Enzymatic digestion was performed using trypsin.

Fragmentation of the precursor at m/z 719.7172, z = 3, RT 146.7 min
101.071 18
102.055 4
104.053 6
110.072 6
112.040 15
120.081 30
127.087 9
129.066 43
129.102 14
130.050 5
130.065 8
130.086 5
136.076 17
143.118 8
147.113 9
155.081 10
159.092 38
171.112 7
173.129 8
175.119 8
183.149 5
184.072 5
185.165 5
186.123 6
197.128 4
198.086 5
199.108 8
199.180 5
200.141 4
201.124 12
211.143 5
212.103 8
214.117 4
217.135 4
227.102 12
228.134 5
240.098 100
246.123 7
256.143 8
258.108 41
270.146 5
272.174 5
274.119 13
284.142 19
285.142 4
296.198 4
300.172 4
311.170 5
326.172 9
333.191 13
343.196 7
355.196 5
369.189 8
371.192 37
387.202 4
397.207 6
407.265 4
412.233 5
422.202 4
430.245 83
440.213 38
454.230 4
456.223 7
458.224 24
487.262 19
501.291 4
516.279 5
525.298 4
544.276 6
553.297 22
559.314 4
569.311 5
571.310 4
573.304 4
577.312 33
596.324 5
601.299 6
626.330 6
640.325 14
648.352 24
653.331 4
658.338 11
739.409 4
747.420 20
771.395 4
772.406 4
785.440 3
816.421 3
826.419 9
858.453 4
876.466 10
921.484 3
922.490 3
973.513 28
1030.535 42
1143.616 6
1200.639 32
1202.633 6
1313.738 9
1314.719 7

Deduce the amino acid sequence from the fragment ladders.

From precursor m/z 719.7172 and charge 3+, the neutral mass comes to 2156.130 Da.

For the y series, read from the C-terminus and start from water plus a proton (19.018):
y1 147.113: +128.095 = K
y2 333.191: +186.078 = W
y3 430.245: +97.054 = P
y4 577.312: +147.067 = F
y5 648.352: +71.040 = A
y6 747.420: +99.068 = V
y7 876.466: +129.046 = E
y8 973.513: +97.047 = P
y9 1030.535: +57.022 = G
y10 1143.616: +113.081 = L/I
y11 1200.639: +57.023 = G
Last y ion to MH+: 956.50 = unidentified residues

b ladder from the N-terminus, baseline proton = 1.007:
b1 130.050: +129.043 = possibly E
b2 258.108: +128.058 = Q
b3 371.192: +113.084 = L/I
b4 458.224: +87.032 = S
b5 571.310: +113.086 = L/I
b6 658.338: +87.028 = S

Across the two ladders, b 658.338 to the complement of y 1200.639: 299.17 = a gap that fits L/I + W (order open)

Putting the steps together: <129.043>QLSLS<299.17>GLGPEVAFPWK. This is not a full sequence. L stands for leucine or isoleucine, which have the same mass.

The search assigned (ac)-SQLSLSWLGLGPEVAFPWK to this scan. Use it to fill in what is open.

- (ac)-S: calculated 129.043, observed 129.043
- WL: calculated 299.163, observed 299.17
Whole peptide: calculated 2156.131 Da, measured 2156.130.

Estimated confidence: 99%
Explained peaks: 101.071 is imm(Q) | 102.055 is a1+ | 120.081 is imm(F) | 127.087 is int(GP-CO) | 129.102 is y1-H2O+ | 130.050 is b1+ | 130.086 is y1-NH3+ | 143.118 is int(LG-CO) | 147.113 is y1+ | 155.081 is int(GP) | 159.092 is imm(W) | 171.112 is int(LG) | 173.129 is int(LS-CO) | 199.108 is int(PE-CO) | 201.124 is int(LS) | 227.102 is int(PE) | 228.134 is int(GLG) | 240.098 is b2-H2O+ | 246.123 is int(SW-CO) | 258.108 is b2+ | 272.174 is int(WL-CO) | 274.119 is int(SW) | 300.172 is int(WL) | 326.172 is int(PEV) | 333.191 is y2+ | 343.196 is a3+ | 369.189 is int(LSW-H2O) | 371.192 is b3+ | 387.202 is int(LSW) | 397.207 is int(LGPE) | 412.233 is y3-H2O+ | 430.245 is y3+ | 440.213 is b4-H2O+ | 458.224 is b4+ | 487.262 is y8++ | 544.276 is int(PEVAF) | 553.297 is b5-H2O+ | 571.310 is b5+ | 577.312 is y4+ | 596.324 is y16+++ | 640.325 is b6-H2O+ | 648.352 is y5+ | 658.338 is b6+ | 747.420 is y6+ | 858.453 is y7-H2O+ | 876.466 is y7+ | 973.513 is y8+ | 1030.535 is y9+ | 1143.616 is y10+ | 1200.639 is y11+